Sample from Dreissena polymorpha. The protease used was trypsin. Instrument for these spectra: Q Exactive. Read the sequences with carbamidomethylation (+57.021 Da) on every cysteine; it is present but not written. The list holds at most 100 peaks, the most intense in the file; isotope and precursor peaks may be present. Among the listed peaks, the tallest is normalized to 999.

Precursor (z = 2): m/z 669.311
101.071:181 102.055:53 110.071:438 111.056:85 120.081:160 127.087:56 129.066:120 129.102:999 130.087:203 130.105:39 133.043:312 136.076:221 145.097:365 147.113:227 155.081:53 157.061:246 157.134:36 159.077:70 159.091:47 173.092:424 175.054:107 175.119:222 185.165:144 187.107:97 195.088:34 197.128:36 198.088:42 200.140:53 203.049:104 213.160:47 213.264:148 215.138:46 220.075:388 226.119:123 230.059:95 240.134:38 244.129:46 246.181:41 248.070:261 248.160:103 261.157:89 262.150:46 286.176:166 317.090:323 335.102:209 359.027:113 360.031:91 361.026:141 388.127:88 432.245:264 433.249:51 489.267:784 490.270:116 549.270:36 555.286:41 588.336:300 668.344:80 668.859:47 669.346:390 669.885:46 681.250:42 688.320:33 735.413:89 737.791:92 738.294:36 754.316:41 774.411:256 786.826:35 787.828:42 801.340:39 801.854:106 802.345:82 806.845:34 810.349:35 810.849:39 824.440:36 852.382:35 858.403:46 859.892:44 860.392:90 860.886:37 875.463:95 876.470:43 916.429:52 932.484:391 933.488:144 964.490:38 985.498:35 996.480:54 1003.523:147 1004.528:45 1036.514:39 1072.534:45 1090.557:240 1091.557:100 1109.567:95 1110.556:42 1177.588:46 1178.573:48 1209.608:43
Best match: CSSAGTWVGPSTK
Assignment confidence: very high, 99%
PTMs: only the fixed ones; Calculated mass: 1336.6082 Da; Bonds covered: 11 of 12; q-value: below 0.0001; Protein match: Sushi, von Willebrand factor type A, EGF and pentraxin domain-containing protein 1 (DPMN_082738, A0A9D3Y9T2); Precursor neutral mass: 1336.607 Da
Peak labels: 129.102 -> y1-18, 489.267 -> y5, 932.484 -> y9, 220.075 -> a2, 317.090 -> b3-18, 133.043 -> a1, 588.336 -> y6, 432.245 -> y4, 248.070 -> b2, 774.411 -> y7, 1090.557 -> y11, 147.113 -> y1, 335.102 -> b3, 130.087 -> y1-17, 101.071 -> internal-AG-28, 1003.523 -> y10, 933.488 -> y9+i, 129.066 -> internal-AG, 490.270 -> y5+i, 248.160 -> y2, 1091.557 -> y11+i, 230.059 -> b2-18, 875.463 -> y8, 388.127 -> b4-18, 159.077 -> internal-SA, 127.087 -> internal-GP-28, 155.081 -> internal-GP, 433.249 -> y4+i, 159.091 -> immonium W, 1177.588 -> y12, 1072.534 -> y11-18, 1004.528 -> y10+i, 876.470 -> y8+i, 130.105 -> y1-18+i